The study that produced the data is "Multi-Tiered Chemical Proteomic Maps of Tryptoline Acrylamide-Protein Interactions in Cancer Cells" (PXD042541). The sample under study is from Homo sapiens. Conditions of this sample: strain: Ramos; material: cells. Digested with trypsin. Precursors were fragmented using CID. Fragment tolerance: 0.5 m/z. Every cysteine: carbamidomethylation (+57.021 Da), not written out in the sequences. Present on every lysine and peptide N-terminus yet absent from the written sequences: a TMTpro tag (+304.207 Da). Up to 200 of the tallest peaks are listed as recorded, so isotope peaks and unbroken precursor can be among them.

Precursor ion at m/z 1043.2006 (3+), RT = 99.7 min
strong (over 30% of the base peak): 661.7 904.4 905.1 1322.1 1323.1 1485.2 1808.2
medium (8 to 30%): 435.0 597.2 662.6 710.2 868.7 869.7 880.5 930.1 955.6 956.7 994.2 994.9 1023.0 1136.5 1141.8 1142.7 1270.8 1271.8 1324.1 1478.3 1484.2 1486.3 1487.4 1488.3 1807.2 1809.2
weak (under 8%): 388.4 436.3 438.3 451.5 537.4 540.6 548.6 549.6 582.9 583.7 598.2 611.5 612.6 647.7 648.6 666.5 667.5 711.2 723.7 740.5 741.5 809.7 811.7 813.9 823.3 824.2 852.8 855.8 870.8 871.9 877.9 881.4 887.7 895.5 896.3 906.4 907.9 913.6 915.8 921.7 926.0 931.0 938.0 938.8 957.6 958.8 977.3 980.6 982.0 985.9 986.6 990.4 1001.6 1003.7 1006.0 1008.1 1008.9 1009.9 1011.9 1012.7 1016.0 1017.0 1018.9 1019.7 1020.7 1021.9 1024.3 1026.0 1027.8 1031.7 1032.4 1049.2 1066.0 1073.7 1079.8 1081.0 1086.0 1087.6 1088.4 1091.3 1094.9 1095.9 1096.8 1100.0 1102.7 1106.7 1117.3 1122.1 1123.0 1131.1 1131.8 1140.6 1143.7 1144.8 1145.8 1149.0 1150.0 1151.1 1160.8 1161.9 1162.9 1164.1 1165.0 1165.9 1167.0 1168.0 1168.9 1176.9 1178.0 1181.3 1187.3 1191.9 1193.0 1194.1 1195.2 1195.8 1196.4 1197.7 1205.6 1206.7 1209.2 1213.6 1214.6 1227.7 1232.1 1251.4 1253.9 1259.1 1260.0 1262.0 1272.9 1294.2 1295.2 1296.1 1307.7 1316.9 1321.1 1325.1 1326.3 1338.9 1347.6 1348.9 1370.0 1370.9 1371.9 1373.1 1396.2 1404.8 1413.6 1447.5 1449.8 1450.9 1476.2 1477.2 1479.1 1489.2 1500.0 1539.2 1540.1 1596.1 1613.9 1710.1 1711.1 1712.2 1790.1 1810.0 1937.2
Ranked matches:
1. MKPNIEPPENVEWSGAEASMFR (high)
Molecular formula: C126[13C]14H217N31[15N]4O41S2 | Cleavages seen: 9 of 21 | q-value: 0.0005 | Order taken from the database: M1-N4, P8-V11, S14-A16, A18-R22
Assigned peaks: 435.0 (b2^2+ or y8^2+), 597.2 (b5^2+), 611.5 (y5), 612.6 (y5 isotope), 661.7 (b6^2+), 710.2 (b7^2+), 740.5 (y6), 741.5 (y6 isotope), 868.7 (y8 or b2), 904.4 (y16^2+), 955.6 (y9), 956.7 (y9 isotope), 994.2 (b12^2+), 1079.8 (b4), 1141.8 (y10), 1142.7 (y10 isotope), 1193.0 (b5), 1270.8 (y11), 1322.1 (b6), 1323.1 (b6 isotope), 1807.2 (y16)